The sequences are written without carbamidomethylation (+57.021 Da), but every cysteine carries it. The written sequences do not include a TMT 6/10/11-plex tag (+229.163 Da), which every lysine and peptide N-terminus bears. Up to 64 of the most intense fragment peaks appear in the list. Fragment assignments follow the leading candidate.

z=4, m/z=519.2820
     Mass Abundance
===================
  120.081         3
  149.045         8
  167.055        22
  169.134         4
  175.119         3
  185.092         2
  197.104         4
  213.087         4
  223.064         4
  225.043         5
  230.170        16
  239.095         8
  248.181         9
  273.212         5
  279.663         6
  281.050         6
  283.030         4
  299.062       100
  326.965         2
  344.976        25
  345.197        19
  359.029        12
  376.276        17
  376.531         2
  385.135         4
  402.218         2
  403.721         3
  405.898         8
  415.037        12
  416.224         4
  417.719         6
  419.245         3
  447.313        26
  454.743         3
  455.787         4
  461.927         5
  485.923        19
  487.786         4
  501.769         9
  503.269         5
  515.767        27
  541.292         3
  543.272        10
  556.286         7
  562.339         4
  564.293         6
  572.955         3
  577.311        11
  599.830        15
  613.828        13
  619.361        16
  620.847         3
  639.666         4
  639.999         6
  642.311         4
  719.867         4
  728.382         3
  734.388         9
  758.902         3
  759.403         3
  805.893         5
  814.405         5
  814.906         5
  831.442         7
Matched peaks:
376.276 y(1)
447.313 y(2)
562.339 y(3)
619.361 y(4)
734.388 y(5)
831.442 y(6)
416.224 y(6)^2
620.847 y(10)^2
758.902 y(12)^2
577.311 y(14)^3
345.197 b(1)
402.218 b(2)
279.663 b(3)^2
417.719 b(5)^2
728.382 b(11)^2
485.923 b(11)^3
814.405 b(13)^2
543.272 b(13)^3
541.292 b(3)-NH3
515.767 b(7)-NH3^2
564.293 b(8)-NH3^2
613.828 b(9)-NH3^2
719.867 b(11)-NH3^2
805.893 b(13)-NH3^2
385.135 int(PDGD)
120.081 imm F
230.170 cleaved tag
759.403 y(12)^2+i
814.906 b(13)^2+i
Proposed sequence: DGRFEGRPVPDGDAK (prob. 0.99)
Modified residues: only the fixed ones; Molecular formula: C84[13C]8H146N24[15N]2O28; Mass error: -1.0 ppm; Cleavages seen: 10 of 14; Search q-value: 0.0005; Taxon: Homo sapiens; Residues whose order the peaks leave open: F4-E5, G6-V9

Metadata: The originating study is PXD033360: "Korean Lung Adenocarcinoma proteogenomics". Sample source (organism): Homo sapiens. Sample details: material: lung tissue; clinical group: never-smoker lung adenocarcinoma without EGFR or ALK alteration; extract: tryptic peptides, high-pH reversed-phase fraction, global proteome; fraction: 23. Enzyme: trypsin. Fragmentation was carried out by HCD, with Q Exactive as the instrument.